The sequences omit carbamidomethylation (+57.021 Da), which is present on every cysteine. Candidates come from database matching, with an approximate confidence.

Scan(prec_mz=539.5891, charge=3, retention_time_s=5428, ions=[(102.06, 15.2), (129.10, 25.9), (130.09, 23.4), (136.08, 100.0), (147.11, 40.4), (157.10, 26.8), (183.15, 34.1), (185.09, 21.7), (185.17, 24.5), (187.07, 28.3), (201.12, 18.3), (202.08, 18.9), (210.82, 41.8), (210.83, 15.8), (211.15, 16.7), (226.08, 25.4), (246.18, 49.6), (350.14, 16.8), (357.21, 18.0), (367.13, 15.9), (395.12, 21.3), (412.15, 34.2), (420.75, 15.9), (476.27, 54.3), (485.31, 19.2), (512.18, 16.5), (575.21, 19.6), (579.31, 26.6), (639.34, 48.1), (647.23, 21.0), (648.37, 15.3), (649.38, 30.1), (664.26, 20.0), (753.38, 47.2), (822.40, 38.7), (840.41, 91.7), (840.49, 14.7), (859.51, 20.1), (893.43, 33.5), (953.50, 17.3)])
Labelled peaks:
* 147.11 = y1+
* 246.18 = y2+
* 476.27 = y4+
* 639.34 = y5+
* 753.38 = y6+
* 840.41 = y7+
* 953.50 = y8+
* 664.26 = b6+
* 129.10 = y1-H2O+
* 130.09 = y1-NH3+
* 357.21 = y3-H2O+
* 822.40 = y7-H2O+
* 226.08 = b2-H2O+
* 412.15 = b4-H2O+
* 575.21 = b5-H2O+
* 647.23 = b6-NH3+
* 102.06 = a1+
* 187.07 = int(GE)
* 201.12 = int(LS)
* 202.08 = int(SN)
* 350.14 = int(GEY)
* 136.08 = imm. Y
Best hit: ENGEYALSNYTEVK - 0.99
Modifications: none; Molecular formula: C70H105N17O27; Share of listed intensity explained: 65%; Backbone bonds with an ion: 7 of 13; Neutral mass: 1615.745 Da

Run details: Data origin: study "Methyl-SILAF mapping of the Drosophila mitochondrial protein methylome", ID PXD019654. Taxonomy: Drosophila melanogaster. Proteins were subjected to digestion with trypsin. MS/MS fragmentation: HCD.